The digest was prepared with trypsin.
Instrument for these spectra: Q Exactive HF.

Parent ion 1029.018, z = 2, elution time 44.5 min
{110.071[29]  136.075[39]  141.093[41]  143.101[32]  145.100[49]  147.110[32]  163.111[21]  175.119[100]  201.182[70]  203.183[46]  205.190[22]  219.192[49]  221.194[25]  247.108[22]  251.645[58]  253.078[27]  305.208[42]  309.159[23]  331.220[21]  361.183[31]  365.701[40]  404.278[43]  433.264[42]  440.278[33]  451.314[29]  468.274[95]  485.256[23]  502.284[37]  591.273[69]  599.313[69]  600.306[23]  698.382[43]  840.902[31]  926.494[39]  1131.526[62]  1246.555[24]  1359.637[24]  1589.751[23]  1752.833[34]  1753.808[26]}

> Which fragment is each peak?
{"y1+": 175.119, "y3+": 361.183, "y5+": 591.273, "y11+": 1131.526, "y12+": 1246.555, "y13+": 1359.637, "y15+": 1589.751, "b1+": 468.274, "b2+": 599.313, "b3+": 698.382, "b5+": 926.494, "a1+": 440.278, "imm Y": 136.075}

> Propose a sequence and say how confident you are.
[iTRAQ8plex]-YMVIDTPGLGDTEGER
P(correct): 99%
Competing matches: nothing close

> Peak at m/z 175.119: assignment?
Ion y1+ is the peak at m/z 175.119: the last residue (R), charge 1+.

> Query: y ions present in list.
y1, y3, y5, y11, y12, y13 and y15.